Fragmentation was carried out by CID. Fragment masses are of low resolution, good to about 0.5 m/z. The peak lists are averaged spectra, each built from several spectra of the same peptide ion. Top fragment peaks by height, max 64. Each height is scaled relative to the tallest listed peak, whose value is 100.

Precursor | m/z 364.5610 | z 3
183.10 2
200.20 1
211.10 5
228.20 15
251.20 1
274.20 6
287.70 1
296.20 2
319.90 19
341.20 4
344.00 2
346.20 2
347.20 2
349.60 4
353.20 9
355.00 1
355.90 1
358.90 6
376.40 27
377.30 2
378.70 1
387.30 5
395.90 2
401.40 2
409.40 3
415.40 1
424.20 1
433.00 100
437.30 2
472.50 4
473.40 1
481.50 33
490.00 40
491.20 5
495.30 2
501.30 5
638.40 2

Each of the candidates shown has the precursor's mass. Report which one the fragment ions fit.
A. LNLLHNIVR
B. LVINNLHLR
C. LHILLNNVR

LNLLHNIVR, labeled A. In terms of matched b and y ions, the counts are 14 for A, 1 for B and 7 for C.

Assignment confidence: high
Annotated peaks:
433.00 → y(7)^2
490.00 → y(8)^2
376.40 → y(6)^2
319.90 → y(5)^2
228.20 → b(2)
353.20 → b(6)^2
274.20 → y(2)
501.30 → y(4)
387.30 → y(3)
211.10 → b(2)-17
341.20 → b(3)
638.40 → y(5)
296.20 → b(5)^2